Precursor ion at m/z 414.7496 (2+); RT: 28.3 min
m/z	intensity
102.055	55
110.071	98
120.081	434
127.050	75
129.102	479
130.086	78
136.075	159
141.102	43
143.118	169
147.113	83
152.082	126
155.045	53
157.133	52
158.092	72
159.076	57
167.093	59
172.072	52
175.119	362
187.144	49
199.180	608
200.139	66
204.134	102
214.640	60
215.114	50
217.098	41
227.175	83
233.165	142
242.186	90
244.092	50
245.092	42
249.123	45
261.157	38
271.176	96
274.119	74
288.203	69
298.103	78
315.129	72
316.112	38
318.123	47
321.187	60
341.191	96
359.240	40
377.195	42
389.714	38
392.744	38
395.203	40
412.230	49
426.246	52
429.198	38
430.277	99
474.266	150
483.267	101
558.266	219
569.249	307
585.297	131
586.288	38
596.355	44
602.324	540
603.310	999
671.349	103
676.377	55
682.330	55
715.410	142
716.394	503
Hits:
1) LLQDAIR, probability 0.50
2) IID[Carbamidomethyl]AALR, probability 0.30
3) IIGADALR, probability 0.10
The evidence is split between these peptides.
Precursor neutral mass: 827.485 Da
Peak assignments (first sequence): 158.092 is y1-NH3, 175.119 is y1, 199.180 is a2, 227.175 is b2, 271.176 is y2-NH3, 288.203 is y2, 315.129 is int QDA, 359.240 is y3, 474.266 is y4, 585.297 is y5-NH3, 602.324 is y5, 715.410 is y6

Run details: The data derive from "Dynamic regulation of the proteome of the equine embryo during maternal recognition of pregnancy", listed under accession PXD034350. The analysed material came from Equus caballus. Sample details: material: embryo (conceptus). The peptides result from digestion with trypsin. The measurements used Q Exactive HF as the mass spectrometer and HCD for fragmentation.